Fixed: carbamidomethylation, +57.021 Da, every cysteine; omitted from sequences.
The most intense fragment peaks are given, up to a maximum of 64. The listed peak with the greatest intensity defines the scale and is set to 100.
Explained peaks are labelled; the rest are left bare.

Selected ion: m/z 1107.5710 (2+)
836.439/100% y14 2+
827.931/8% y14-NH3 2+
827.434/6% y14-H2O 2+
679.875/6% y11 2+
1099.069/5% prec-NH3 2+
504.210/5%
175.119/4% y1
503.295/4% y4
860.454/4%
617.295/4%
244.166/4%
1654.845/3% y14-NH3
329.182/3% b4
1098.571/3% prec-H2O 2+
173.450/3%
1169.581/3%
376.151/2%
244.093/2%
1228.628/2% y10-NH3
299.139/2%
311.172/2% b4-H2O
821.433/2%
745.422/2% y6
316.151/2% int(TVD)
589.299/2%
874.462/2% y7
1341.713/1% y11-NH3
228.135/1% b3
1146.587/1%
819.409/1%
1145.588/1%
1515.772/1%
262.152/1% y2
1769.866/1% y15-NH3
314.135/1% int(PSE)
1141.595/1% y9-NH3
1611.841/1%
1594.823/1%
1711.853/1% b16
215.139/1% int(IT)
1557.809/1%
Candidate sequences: {"GGITVDPSELSQRELEQLSR": "fairly high"}
Elemental formula: C92H156N28O35; Calculated monoisotopic mass: 2213.1288 Da; Error: -0.6 ppm; Explained intensity: 80%; Cleavages seen: 9 of 19; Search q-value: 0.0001; Species: Fusobacterium nucleatum; Neutral mass: 2213.127 Da; Order not shown by the fragments: G1-I3, V5-D6, P7-E9, L10-R13, L15-E16, Q17-L18

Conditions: The sample comes from Fusobacterium nucleatum subsp. nucleatum ATCC 23726. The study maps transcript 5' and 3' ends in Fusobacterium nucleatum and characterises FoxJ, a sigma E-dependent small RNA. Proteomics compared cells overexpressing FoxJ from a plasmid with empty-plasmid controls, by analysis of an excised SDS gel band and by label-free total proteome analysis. Sample details: strain: ATCC 23726; material: cells; genome: NZ_CP028109.1. The proteins had been digested by trypsin. The fragmentation method was HCD, and the measurements were made on Orbitrap Fusion.